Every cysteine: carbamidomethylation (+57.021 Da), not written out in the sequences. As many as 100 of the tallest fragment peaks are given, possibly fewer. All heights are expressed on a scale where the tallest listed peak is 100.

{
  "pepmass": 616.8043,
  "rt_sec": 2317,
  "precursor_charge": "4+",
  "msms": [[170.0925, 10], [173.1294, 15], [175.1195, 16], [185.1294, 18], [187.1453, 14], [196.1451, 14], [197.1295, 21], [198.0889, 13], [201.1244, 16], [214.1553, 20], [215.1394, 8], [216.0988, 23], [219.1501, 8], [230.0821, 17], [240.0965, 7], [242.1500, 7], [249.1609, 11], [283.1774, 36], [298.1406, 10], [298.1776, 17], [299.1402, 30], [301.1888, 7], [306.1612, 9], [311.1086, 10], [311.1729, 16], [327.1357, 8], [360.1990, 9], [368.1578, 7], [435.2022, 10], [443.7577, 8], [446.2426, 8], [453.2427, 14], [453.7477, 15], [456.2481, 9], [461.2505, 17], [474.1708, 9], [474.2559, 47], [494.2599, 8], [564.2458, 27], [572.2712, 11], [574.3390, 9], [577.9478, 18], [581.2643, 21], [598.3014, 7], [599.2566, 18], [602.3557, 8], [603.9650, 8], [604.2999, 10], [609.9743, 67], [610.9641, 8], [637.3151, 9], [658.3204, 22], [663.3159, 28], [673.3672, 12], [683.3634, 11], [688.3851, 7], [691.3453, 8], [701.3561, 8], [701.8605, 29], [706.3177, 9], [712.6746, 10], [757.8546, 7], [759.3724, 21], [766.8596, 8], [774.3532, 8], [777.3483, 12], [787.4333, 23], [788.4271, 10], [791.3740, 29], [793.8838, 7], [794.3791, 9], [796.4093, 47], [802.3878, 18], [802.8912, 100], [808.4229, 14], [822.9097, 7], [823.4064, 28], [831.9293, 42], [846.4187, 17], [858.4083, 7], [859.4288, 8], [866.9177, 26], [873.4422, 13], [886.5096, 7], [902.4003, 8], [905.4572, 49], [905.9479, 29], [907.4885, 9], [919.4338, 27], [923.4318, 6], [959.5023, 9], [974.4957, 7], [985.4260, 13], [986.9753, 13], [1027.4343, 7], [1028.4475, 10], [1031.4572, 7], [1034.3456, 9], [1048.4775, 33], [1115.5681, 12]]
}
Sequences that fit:
  GGTLYYM[+15.9949]APEHLNDVNAKPTEK (99%)
Modified residues: oxidation on M7
Calculated monoisotopic mass: 2463.1740 Da
Matched intensity: 29%
From protein: Receptor-interacting serine/threonine-protein kinase 1 (RIPK1, Q13546)
Organism: Homo sapiens
Neutral mass: 2463.188 Da
Peptide ends: one end was not made by the enzyme
Stretches of unproven order: G1-T3, P9-E10, H11-L12, N13-D14, N16-A17, P19-K22
Assigned peaks:
y4 474.26
y5 602.36
y7 787.43
y8 886.51
y8++ 443.76
y10 1115.57
y12++ 683.36
y14++ 796.41
y15++ 831.93
y16++ 905.46
y16+++ 603.97
y17++ 986.98
y17+++ 658.32
y18+++ 712.67
b3 216.10
y4-H2O 456.25
y15-H2O++ 822.91
y15-NH3++ 823.41
y16-CH4SO++ 873.44
b3-H2O 198.09
b4-H2O 311.17
int APE 298.14
int APEH 435.20
int YYM[+15.9949] 474.17
int PEHLND 706.32
y16+++ isotope 604.30

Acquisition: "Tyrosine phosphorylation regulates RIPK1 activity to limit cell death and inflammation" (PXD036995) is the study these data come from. The analysed material came from Homo sapiens. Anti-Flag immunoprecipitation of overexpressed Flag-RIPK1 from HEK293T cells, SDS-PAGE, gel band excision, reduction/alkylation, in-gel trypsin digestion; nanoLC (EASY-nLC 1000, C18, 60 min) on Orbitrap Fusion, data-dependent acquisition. Conditions of this sample: strain: HEK293T; material: cells; genotype: overexpression of Flag-tagged human RIPK1; treatment: anti-Flag pull-down of Flag-RIPK1; extract: anti-Flag immunoprecipitate, in-gel tryptic digest. The proteins had been digested by trypsin. Spectra from Orbitrap Fusion, fragmentation method HCD.